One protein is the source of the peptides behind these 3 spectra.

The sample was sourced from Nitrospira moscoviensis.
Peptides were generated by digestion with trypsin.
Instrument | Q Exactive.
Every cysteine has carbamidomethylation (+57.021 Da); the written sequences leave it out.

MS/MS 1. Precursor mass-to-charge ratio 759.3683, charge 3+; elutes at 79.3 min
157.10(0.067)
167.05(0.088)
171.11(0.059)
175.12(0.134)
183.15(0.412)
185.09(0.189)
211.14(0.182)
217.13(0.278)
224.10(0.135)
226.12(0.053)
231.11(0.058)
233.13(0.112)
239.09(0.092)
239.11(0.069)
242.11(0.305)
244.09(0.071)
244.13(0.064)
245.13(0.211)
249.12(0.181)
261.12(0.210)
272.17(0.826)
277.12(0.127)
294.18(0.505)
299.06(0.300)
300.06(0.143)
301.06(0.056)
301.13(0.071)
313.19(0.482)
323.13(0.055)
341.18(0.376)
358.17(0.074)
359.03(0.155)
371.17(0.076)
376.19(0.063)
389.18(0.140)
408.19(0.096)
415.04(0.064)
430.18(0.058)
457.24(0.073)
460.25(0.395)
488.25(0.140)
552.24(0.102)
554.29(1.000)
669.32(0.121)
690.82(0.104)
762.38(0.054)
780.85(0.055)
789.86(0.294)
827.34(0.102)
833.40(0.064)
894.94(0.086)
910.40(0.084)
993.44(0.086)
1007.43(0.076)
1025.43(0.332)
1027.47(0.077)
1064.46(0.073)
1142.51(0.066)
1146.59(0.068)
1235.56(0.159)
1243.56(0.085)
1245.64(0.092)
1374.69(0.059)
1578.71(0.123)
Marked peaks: y2+ +FK = 294.18 | y3+ +Y = 457.24 | y4+ +P = 554.29 | y5+ +D = 669.32 | y9+ = 1142.51 | y10+ +T = 1243.56 | y11++ +H = 690.82 | y13+ +PT = 1578.71 | y13++ = 789.86 | b2+ +FP = 245.13 | b4+ +SG = 389.18 | b5+ +V = 488.25 | y6-NH3++ = 376.19 | y13-H2O++ = 780.85 | b4-H2O+ = 371.17 | a2+ = 217.13 | a5+ = 460.25 | int PSG-H2O = 224.10 | int SGV-H2O = 226.12 | int PSG = 242.11 | int SGV = 244.13 | int PSGV = 341.18 | int PYF = 408.19 | int PTHTD = 552.24
ID: FPSGVPIPTHTDQMVDPYFK
ID confidence: high

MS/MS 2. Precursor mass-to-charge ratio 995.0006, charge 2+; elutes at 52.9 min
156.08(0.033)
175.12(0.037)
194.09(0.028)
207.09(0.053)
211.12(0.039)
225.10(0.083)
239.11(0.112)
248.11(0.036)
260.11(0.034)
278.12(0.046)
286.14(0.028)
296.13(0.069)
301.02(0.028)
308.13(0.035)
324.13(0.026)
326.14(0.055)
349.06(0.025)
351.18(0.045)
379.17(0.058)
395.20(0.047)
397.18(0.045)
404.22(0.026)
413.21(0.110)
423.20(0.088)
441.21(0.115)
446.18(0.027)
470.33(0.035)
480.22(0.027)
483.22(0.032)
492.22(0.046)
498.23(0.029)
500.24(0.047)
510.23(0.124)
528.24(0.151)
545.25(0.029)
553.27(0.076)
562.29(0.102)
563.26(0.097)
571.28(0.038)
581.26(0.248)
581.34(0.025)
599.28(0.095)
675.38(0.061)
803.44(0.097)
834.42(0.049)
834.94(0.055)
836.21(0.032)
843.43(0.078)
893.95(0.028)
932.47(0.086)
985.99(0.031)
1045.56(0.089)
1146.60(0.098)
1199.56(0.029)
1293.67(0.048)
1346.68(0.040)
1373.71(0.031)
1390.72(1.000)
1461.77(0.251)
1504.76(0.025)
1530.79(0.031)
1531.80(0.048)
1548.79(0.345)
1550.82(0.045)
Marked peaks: y1+ +R = 175.12 | y4+ +GTA = 404.22 | y6+ +GT = 562.29 | y7+ +I = 675.38 | y8+ +Q = 803.44 | y9+ +E = 932.47 | y10+ +L = 1045.56 | y11+ +T = 1146.60 | y12+ +F = 1293.67 | y13+ +P = 1390.72 | y14+ +A = 1461.77 | y15+ +S = 1548.79 | y16++ +H = 843.43 | y17++ +T = 893.95 | b4+ = 441.21 | b5+ +S = 528.24 | b6+ +A = 599.28 | y13-NH3+ = 1373.71 | y15-H2O+ = 1530.79 | y16-H2O++ = 834.42 | b3-H2O+ = 286.14 | b4-H2O+ = 423.20 | b5-H2O+ = 510.23 | b6-H2O+ = 581.26 | a4+ = 413.21 | a5+ = 500.24 | a6+ = 571.28 | precursor-H2O++ = 985.99 | int HS-H2O = 207.09 | int TH-CO = 211.12 | int HS = 225.10 | int TH = 239.11 | int HSA-H2O = 278.12 | int HSA = 296.13 | int THS-H2O = 308.13 | int THS = 326.14 | int THSA = 397.18 | y15-H2O+ isotope = 1531.80
ID: TTTHSAPFTLEQIGTGTAR
ID confidence: high

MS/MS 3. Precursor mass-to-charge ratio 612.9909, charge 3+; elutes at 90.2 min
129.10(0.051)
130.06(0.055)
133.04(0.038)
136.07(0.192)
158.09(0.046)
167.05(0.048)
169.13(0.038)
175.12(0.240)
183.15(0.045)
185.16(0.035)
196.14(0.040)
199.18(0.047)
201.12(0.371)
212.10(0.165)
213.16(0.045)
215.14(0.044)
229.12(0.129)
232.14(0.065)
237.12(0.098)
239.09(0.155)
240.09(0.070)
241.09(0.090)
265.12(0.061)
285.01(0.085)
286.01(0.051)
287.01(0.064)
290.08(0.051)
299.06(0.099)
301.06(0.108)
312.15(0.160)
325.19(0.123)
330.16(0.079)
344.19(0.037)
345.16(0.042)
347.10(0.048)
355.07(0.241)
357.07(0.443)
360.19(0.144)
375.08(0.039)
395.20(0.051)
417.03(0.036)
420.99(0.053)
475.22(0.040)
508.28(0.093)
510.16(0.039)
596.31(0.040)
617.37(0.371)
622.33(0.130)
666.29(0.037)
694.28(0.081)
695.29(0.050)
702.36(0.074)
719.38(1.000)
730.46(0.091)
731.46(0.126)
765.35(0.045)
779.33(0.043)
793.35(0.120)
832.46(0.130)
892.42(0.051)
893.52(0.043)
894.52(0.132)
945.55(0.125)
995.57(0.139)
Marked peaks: y1+ +R = 175.12 | y2+ +G = 232.14 | y3+ +Y = 395.20 | y4+ +L = 508.28 | y5+ +N = 622.33 | y6+ +P = 719.38 | y6++ = 360.19 | y7+ +I = 832.46 | y8+ +I = 945.55 | b3+ +LAC = 345.16 | b6+ +EGY = 694.28 | b7+ +V = 793.35 | b8+ +V = 892.42 | y1-NH3+ = 158.09 | y6-NH3+ = 702.36 | a6+ = 666.29 | a7+ = 765.35 | int IPN = 325.19 | int CEG = 347.10 | int CEGY = 510.16 | immonium C(cam) = 133.04 | immonium Y = 136.07
ID: LACEGYVVIIPNLYGR
ID confidence: high

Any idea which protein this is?
Putative Carboxymethylenebutenolidase (NITMOv2_2241, A0A0K2GDG4).

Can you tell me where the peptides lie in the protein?
TTTHSAPFTLEQIGTGTAR (2-20), FPSGVPIPTHTDQMVDPYFK (21-40), LACEGYVVIIPNLYGR (85-100).

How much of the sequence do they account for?
55 of 266 residues covered (21%).